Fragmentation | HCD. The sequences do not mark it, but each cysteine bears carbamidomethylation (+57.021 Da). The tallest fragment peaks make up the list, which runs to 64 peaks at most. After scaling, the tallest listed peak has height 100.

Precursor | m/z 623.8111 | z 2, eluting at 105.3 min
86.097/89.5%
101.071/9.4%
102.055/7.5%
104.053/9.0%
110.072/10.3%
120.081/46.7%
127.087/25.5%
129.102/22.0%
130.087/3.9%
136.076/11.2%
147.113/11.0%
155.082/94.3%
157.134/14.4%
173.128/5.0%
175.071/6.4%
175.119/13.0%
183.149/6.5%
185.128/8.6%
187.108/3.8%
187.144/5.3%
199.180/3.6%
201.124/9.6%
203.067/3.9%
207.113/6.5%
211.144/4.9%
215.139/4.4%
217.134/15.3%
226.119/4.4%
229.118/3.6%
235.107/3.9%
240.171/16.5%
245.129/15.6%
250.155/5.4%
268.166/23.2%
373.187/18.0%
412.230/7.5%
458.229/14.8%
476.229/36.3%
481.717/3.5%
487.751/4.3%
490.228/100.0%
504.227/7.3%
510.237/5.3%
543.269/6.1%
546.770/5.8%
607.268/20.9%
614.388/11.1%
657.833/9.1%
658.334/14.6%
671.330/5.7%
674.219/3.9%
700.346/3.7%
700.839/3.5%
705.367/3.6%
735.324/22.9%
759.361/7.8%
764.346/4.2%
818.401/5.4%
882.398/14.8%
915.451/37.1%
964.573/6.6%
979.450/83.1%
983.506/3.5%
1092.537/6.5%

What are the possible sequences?
GPLPFQMPGM(+15.99)R (prob. 0.98)

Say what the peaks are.
- L/I immonium, 86.097
- Q immonium, 101.071
- M immonium, 104.053
- F immonium, 120.081
- a2, 127.087
- b2, 155.082
- y1, 175.119
- internal PL-CO, 183.149
- internal PL, 211.144
- internal PF-CO, 217.134
- a3, 240.171
- internal PF, 245.129
- b3-H2O, 250.155
- b3, 268.166
- internal PFQ, 373.187
- y4-CH4SO, 412.230
- y8-CH4SO^2, 458.229
- y4, 476.229
- y8-NH3^2, 481.717
- y8^2, 490.228
- internal PFQM, 504.227
- y5-CH4SO, 543.269
- y9^2, 546.770
- y5, 607.268
- y6-CH4SO, 671.330
- y6, 735.324
- y7-CH4SO, 818.401
- y7, 882.398
- y8-CH4SO, 915.451
- y8, 979.450
- y9, 1092.537

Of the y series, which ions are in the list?
y1, y4, y5, y6, y7, y8 and y9.

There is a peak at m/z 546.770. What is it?
The peak at m/z 546.770 belongs to y9^2, i.e. the last 9 residues (LPFQMPGMR), charge 2+.

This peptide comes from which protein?
Protein AHNAK2 (AHNAK2, Q8IVF2), residues 5304 to 5314.

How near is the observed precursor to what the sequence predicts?
The error is +6.3 ppm, given a calculated m/z of 623.8072.